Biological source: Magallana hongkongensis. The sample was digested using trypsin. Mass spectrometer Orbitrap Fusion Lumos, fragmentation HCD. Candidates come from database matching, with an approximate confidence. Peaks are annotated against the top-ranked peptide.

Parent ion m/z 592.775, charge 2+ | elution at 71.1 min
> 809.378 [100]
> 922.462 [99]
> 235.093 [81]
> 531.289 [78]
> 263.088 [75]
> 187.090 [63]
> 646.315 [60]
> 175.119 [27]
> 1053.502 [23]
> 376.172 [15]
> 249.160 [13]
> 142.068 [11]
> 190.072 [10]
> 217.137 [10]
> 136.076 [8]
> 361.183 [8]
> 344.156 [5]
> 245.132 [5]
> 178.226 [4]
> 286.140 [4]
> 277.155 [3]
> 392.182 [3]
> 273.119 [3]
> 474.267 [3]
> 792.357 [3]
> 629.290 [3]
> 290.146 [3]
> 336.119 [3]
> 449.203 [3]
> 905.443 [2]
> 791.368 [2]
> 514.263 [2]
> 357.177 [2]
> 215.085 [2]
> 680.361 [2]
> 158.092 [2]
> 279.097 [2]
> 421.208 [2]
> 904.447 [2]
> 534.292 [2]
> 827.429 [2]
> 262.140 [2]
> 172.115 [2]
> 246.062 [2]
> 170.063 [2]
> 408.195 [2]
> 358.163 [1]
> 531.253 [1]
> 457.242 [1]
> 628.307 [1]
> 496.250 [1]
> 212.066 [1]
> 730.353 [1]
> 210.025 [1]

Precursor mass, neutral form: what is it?
M = (m/z − 1.00728) × 2 = 1183.535 Da.

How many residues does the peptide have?
10 amino acid residues.

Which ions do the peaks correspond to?
* 809.378 = y7
* 922.462 = y8
* 235.093 = a2
* 531.289 = y5
* 263.088 = b2
* 646.315 = y6
* 175.119 = y1
* 1053.502 = y9
* 376.172 = b3
* 249.160 = internal LY-CO
* 217.137 = internal ML-CO
* 136.076 = imm(Y)
* 361.183 = y3
* 344.156 = y3-NH3
* 245.132 = internal ML
* 286.140 = internal DGL
* 277.155 = internal LY
* 392.182 = internal LYD
* 273.119 = y2-NH3
* 474.267 = y4
* 792.357 = y7-NH3
* 629.290 = y6-NH3
* 290.146 = y2
* 336.119 = internal YDG
* 449.203 = internal LYDG
* 905.443 = y8-NH3
* 791.368 = y7-H2O
* 514.263 = y5-NH3
* 357.177 = internal DGLA
* 158.092 = y1-NH3
* 279.097 = internal YD
* 904.447 = y8-H2O
* 408.195 = internal MLY
* 358.163 = b3-H2O
* 457.242 = y4-NH3
* 628.307 = y6-H2O

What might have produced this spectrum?
  MMLYDGLADR [0.99]

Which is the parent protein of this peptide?
Uncharacterized protein (A0A8W8KXV6, Magallana gigas), residues 201 to 210.

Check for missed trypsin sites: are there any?
No missed sites.

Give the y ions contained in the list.
y1, y2, y3, y4, y5, y6, y7, y8 and y9.

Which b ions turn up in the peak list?
b2 and b3.